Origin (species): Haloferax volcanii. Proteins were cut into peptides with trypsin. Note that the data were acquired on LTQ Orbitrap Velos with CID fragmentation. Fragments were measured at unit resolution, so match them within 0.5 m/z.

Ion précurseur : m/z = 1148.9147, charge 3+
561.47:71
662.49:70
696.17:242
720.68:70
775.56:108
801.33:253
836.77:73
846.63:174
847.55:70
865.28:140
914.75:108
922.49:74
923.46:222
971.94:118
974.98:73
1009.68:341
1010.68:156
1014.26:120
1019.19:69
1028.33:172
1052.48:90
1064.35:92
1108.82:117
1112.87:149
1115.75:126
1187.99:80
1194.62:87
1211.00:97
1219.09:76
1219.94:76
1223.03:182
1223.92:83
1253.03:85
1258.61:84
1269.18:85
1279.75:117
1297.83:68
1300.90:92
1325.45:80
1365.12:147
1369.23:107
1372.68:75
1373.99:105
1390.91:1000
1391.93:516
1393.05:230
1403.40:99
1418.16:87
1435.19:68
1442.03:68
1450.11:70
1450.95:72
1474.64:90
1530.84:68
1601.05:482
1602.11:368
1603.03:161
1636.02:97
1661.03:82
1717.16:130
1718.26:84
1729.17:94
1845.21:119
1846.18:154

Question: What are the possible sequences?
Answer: SLAEM[Oxidation]GLIEKVGEEDVGAPIPANVYALTAEGER
Conf.: secure
Other possibilities: none found

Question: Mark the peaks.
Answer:
y13: 1390.91
y13 isotope: 1391.93
y15: 1601.05
y15 isotope: 1602.11
y9: 1009.68
y15++: 801.33
y13++: 696.17
y8: 846.63
b20++: 1028.33
y9 isotope: 1010.68
b18 isotope: 1846.18
y17++: 865.28
b16: 1717.16
b18: 1845.21
b19++: 971.94
y10: 1108.82
y7: 775.56
b13: 1373.99
b32++: 1636.02
y17: 1729.17
b16 isotope: 1718.26
b11: 1187.99
b24++: 1219.09
y16++: 836.77
y5: 561.47
y6: 662.49
y8 isotope: 847.55
b20-H2O++: 1019.19